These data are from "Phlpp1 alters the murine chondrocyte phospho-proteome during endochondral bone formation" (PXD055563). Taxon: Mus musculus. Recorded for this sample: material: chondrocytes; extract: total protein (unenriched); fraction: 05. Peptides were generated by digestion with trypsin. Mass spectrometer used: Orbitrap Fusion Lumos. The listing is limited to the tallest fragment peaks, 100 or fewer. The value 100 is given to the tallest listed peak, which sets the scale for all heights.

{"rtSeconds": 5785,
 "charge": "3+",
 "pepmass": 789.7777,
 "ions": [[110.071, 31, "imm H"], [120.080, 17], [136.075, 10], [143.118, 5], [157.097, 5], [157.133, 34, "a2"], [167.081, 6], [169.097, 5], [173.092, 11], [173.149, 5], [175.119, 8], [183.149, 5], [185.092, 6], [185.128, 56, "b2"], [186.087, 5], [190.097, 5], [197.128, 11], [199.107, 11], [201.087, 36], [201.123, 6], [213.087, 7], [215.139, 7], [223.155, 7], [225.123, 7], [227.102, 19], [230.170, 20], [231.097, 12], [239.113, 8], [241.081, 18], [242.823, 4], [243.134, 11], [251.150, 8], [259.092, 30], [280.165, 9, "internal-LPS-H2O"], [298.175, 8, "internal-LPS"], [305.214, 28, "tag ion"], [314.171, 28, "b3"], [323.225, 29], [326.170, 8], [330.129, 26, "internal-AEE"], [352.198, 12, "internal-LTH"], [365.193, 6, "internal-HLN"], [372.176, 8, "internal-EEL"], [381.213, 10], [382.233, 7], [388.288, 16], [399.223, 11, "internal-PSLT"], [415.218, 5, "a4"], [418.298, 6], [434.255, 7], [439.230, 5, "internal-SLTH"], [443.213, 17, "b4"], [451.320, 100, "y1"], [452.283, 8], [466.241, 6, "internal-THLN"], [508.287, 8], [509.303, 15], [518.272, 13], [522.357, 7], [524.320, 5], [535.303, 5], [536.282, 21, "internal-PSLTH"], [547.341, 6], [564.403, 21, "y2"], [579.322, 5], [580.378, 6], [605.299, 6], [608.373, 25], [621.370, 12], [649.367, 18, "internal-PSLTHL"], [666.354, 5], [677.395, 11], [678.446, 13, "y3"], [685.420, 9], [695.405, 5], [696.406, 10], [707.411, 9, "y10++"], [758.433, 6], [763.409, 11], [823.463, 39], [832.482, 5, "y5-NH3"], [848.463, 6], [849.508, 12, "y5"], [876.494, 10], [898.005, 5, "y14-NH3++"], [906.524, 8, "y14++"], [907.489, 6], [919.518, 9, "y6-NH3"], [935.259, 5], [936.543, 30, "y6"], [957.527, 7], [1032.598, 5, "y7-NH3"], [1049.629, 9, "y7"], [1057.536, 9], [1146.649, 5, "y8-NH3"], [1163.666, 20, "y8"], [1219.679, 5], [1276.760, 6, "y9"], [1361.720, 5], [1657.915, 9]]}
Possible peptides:
#1 LAEELPSLTHLNLSGNNLK(tmtpro) [almost certain, 99%]
Modified residues: a TMTpro tag on K19
Elemental formula: C98[13C]7H176N26[15N]2O33
Calculated monoisotopic mass: 2366.3130 Da
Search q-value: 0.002
Protein: Acidic leucine-rich nuclear phosphoprotein 32 family member B (Anp32b, Q9EST5)
Stretches of unproven order: L1-A2, P6-T9, G15-N16